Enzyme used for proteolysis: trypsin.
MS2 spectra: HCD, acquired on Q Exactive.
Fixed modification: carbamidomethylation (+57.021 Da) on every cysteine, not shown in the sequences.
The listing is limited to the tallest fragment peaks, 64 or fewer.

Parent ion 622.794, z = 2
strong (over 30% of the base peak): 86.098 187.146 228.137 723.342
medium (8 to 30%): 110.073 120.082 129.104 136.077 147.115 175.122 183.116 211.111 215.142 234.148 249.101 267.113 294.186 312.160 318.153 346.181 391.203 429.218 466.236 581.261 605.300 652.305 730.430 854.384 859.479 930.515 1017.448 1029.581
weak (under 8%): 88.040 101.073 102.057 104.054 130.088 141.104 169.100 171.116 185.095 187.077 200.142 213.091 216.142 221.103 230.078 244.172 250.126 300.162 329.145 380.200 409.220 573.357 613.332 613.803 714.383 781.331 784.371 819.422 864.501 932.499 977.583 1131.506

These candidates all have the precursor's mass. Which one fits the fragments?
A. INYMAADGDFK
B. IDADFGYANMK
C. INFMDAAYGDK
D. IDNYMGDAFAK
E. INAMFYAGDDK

Candidate A, INYMAADGDFK.

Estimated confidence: 0.99
Fragment annotation:
L/I immonium 86.098
D immonium 88.040
M immonium 104.054
F immonium 120.082
y1-18 129.104
y1-17 130.088
Y immonium 136.077
y1 147.115
a2 200.142
b2-17 211.111
b2 228.137
y2 294.186
b3 391.203
y4 466.236
y5 581.261
y6 652.305
y7 723.342
y8 854.384
y9 1017.448